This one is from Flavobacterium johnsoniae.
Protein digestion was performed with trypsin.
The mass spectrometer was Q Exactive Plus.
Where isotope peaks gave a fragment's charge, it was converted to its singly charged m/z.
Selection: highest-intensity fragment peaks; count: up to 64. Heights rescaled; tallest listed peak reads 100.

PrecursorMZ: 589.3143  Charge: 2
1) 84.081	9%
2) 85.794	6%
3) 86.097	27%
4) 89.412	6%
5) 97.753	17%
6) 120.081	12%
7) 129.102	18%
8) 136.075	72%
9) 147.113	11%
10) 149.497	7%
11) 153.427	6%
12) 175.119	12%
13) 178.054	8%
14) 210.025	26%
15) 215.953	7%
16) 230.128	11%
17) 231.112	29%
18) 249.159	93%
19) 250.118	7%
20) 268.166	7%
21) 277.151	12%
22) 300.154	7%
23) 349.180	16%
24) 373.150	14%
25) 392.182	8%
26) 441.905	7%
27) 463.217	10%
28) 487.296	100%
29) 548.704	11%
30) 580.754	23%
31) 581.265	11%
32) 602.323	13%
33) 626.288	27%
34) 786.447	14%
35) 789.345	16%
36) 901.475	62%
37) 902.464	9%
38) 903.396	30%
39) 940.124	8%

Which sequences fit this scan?
YIDALDPSKR
Est. probability: 0.99

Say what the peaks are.
84.081 imm(K-NH3), 86.097 imm(L/I), 136.075 imm(Y), 175.119 y1, 249.159 a2, 277.151 b2, 300.154 int IDA, 392.182 b3, 463.217 b4, 487.296 y4, 602.323 y5, 786.447 y7, 901.475 y8

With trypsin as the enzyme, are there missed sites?
The sequence shows 1: after K9.

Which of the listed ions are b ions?
b2, b3 and b4.

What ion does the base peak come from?
Identity of m/z 487.296: y4 - the last 4 residues (PSKR), charge 1+.